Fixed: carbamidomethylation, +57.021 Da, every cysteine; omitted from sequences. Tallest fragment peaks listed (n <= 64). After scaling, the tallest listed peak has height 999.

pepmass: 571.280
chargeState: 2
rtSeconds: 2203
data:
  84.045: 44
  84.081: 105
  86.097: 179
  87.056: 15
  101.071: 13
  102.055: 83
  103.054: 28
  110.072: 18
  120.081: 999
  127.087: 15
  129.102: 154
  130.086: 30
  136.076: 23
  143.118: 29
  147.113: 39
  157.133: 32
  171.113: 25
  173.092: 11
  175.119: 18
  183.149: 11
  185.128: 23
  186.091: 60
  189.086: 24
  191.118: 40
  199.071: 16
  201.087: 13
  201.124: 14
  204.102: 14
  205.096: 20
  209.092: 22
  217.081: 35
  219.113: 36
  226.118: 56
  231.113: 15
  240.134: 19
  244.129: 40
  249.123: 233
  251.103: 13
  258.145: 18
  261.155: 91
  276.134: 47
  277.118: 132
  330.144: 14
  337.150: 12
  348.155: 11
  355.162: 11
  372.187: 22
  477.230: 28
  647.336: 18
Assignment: FEAFGLSENK (prob. 99%)
Calculated mass: 1140.5451 Da | Share of listed intensity explained: 87% | Backbone bonds with an ion: 6 of 9 | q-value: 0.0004 | Neutral mass: 1140.545 Da | Residues the ladder does not order: F1-E2, G5-L6, S7-E8
Ions assigned:
mz,ion
120.08,immonium F
249.12,a2
86.10,immonium L/I
129.10,y1-H2O
277.12,b2
84.08,immonium K-NH3
261.16,y2
102.06,immonium E
276.13,internal-AFG
84.05,immonium E-H2O
191.12,internal-AF-CO
244.13,y2-NH3
147.11,y1
219.11,internal-AF
217.08,internal-SE
130.09,y1-NH3
143.12,internal-GL-CO
477.23,y4
171.11,internal-GL
189.09,internal-SE-CO
372.19,y3-H2O
205.10,internal-FG
240.13,internal-GLS-H2O
258.15,internal-GLS
647.34,y6
199.07,internal-SE-H2O
87.06,immonium N
330.14,b3-H2O
201.12,internal-LS
201.09,internal-EA
173.09,internal-EA-CO
348.16,b3

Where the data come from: Proteins were proteolysed with trypsin. Fragmentation by HCD.